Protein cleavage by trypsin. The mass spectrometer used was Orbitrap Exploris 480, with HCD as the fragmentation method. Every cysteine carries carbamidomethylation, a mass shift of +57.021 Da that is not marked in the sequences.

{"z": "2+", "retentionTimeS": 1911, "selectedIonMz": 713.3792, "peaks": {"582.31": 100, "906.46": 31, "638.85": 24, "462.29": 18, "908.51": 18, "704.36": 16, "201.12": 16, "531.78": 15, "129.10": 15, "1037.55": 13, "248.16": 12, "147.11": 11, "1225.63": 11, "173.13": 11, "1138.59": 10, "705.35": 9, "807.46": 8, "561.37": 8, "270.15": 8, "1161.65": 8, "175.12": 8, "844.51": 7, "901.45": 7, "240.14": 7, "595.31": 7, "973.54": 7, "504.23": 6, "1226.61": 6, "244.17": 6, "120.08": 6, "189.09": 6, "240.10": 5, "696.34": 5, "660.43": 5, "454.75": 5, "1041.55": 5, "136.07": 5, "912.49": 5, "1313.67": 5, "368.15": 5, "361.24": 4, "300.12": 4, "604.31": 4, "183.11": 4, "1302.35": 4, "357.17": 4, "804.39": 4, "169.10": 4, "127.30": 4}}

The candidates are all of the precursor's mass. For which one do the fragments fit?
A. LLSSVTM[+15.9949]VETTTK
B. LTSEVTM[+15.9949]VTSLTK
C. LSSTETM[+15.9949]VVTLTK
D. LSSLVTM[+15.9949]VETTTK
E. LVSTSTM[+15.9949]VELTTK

LSSTETM[+15.9949]VVTLTK (C). Totals of matched b and y ions: 2 for A, 3 for B, 13 for C, 5 for D and 3 for E.

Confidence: 0.99
Peak labels:
- 129.10: y1-H2O
- 147.11: y1
- 173.13: a2
- 183.11: b2-H2O
- 201.12: b2
- 248.16: y2
- 270.15: b3-H2O
- 361.24: y3
- 454.75: y8 2+
- 462.29: y4
- 561.37: y5
- 604.31: y11-H2O 2+
- 660.43: y6
- 704.36: parent-H2O 2+
- 807.46: y7
- 844.51: y8-CH4SO
- 908.51: y8
- 1037.55: y9
- 1138.59: y10
- 1225.63: y11